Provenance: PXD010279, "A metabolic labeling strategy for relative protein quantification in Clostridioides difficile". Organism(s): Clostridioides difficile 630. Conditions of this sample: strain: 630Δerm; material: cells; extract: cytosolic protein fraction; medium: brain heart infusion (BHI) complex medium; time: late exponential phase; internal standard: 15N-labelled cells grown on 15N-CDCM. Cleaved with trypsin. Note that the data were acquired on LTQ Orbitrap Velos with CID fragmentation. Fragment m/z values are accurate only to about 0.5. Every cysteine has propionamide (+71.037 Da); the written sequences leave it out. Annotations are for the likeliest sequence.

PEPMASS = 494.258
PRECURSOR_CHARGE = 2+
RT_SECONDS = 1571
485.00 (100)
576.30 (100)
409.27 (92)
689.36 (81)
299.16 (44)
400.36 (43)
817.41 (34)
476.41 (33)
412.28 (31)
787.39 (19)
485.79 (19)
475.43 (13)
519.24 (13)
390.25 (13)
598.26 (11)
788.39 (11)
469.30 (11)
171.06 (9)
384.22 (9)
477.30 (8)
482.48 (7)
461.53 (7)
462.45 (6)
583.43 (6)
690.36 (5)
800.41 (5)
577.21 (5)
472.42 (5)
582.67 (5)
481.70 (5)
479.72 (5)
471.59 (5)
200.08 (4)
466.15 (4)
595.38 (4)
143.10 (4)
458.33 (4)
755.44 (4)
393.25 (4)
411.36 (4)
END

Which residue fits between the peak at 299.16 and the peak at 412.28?
The separation is 113.12, consistent with leucine or isoleucine (L/I) at residue mass 113.08.

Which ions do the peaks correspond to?
* 390.25 = y3
* 519.24 = y4
* 576.30 = y5
* 689.36 = y6
* 817.41 = y7
* 409.27 = y7^2
* 171.06 = b2
* 299.16 = b3
* 412.28 = b4
* 469.30 = b5
* 598.26 = b6
* 800.41 = y7-17
* 143.10 = a2
* 384.22 = a4
* 485.00 = p-18^2
* 577.21 = y5 iso1
* 690.36 = y6 iso1

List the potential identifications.
1) GIQIGENEK | 99%